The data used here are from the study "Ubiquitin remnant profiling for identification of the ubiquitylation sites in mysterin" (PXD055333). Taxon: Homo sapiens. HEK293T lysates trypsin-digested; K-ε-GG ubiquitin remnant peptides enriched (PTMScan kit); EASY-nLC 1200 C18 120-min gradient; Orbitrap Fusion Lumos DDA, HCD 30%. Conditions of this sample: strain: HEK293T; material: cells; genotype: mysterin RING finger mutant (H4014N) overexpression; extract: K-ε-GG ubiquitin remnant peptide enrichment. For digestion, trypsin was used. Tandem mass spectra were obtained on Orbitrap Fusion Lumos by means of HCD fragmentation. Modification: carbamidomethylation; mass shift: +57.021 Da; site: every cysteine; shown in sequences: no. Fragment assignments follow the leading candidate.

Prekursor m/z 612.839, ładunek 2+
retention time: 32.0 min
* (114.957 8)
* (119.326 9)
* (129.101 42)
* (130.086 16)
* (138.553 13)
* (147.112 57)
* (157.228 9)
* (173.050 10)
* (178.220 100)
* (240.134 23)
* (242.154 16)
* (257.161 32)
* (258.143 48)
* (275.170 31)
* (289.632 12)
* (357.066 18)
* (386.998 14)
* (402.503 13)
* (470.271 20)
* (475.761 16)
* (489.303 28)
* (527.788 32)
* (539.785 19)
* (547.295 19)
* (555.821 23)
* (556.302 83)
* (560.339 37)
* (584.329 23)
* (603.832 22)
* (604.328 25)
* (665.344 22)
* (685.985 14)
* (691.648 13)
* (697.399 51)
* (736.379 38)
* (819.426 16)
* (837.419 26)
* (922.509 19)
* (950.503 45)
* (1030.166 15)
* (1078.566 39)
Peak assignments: 147.11: y1 | 275.17: y2 | 489.30: y4 | 560.34: y5 | 697.40: y6 | 470.27: y7++ | 527.79: y8++ | 556.30: y9++ | 665.34: b5 | 736.38: b6 | 837.42: b7 | 950.50: b8 | 475.76: b8++ | 1078.57: b9 | 539.79: b9++ | 129.10: y1-H2O | 130.09: y1-NH3 | 257.16: y2-H2O | 922.51: y7-NH3 | 547.30: y9-H2O++ | 258.14: a3 | 603.83: p-H2O++ | 604.33: p-NH3++
Hits:
1. LGDK(+114.04)HATLQK (0.99)
Chemical formula: C52H89N17O17
Monoisotopic mass: 1223.6622 Da
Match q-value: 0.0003
Observed mass: 1223.663 Da